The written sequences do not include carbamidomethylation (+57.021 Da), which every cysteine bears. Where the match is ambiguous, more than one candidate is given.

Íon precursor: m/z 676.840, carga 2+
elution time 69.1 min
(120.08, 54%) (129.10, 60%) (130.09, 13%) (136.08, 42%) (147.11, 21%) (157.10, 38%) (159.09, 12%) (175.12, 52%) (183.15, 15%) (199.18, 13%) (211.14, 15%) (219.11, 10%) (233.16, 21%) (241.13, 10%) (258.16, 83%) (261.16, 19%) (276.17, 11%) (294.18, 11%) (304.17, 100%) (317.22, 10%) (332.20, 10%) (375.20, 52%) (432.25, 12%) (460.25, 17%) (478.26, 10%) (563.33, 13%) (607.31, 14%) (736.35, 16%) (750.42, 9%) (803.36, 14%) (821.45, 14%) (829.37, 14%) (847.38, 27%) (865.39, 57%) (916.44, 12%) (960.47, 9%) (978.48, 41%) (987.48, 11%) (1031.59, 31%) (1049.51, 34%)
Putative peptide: (+43.01)-LFAIEEETTTR (near certain, 99%)
Modified residues: carbamylation on the N-terminus; Theoretical neutral mass: 1351.6620 Da; Explained intensity: 68%; Backbone bonds with an ion: 9 of 10; Protein: Serine/threonine-protein kinase TBK1 (TBK1, Q9UHD2); Position in protein: 70-80; Protein's organism: Homo sapiens; Precursor neutral mass: 1351.665 Da
Labelled peaks: 175.12 is y_1 | 276.17 is y_2 | 478.26 is y_4 | 607.31 is y_5 | 736.35 is y_6 | 865.39 is y_7 | 978.48 is y_8 | 1049.51 is y_9 | 157.10 is b_1 | 304.17 is b_2 | 375.20 is b_3 | 258.16 is y_2-H2O | 460.25 is y_4-H2O | 847.38 is y_7-H2O | 960.47 is y_8-H2O | 129.10 is a_1 | 219.11 is int(FA) | 332.20 is int(FAI) | 120.08 is Imm-F

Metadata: The biological source of the sample is Homo sapiens. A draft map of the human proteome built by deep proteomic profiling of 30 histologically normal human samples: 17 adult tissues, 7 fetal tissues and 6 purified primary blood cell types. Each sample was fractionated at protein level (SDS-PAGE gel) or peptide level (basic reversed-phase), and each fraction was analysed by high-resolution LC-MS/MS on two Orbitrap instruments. The sample: clinical group: histologically normal; time: adult; material: CD4+ T cells; extract: basic reversed-phase peptide fractionation; method: basic reversed-phase fractionation, LTQ Orbitrap Elite; fraction: 04. Proteolysis was carried out with trypsin. The fragments were produced by HCD.